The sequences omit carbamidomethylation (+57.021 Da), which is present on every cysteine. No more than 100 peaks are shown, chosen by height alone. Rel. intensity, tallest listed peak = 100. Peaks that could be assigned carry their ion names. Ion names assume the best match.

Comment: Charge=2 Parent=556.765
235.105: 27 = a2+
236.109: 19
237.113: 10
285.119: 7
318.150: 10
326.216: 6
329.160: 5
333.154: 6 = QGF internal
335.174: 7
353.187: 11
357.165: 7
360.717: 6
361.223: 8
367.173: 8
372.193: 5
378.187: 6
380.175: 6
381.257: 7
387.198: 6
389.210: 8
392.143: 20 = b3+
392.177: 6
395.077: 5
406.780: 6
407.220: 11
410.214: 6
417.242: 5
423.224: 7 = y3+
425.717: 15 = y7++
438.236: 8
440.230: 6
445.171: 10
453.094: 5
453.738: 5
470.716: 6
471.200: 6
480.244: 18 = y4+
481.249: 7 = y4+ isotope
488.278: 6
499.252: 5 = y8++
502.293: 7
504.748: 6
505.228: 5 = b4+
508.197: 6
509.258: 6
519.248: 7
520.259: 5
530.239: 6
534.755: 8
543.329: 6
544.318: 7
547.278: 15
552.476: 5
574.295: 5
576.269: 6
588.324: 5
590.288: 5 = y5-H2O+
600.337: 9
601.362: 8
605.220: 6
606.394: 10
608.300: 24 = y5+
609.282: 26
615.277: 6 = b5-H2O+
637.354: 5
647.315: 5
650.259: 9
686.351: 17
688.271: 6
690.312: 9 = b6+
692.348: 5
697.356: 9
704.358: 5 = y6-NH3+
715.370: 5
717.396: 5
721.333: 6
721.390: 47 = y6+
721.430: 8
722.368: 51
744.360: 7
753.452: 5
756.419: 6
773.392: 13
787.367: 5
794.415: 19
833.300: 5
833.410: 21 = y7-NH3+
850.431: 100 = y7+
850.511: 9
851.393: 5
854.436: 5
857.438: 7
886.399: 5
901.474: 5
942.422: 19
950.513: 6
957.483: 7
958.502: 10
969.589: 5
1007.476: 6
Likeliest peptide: DFQ[Deamidated]LQGFEK (95%)
Mods: deamidation on Q3
Formula: C51H73N11O17
Calculated monoisotopic mass: 1111.5186 Da
Matched intensity: 33%
Source protein: methylmalonate-semialdehyde dehydrogenase (CoA acylating) (CCNA_02357, A0A0H3CA89)
Observed mass: 1111.515 Da

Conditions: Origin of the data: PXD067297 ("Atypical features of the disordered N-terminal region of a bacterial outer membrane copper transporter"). Derived from Caulobacter vibrioides NA1000. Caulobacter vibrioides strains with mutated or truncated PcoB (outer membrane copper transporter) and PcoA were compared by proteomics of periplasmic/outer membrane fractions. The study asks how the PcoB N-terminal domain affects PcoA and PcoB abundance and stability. Recorded for this sample: strain: NA1000; medium: PYE. Proteins were subjected to digestion with trypsin. Instrument | timsTOF Pro.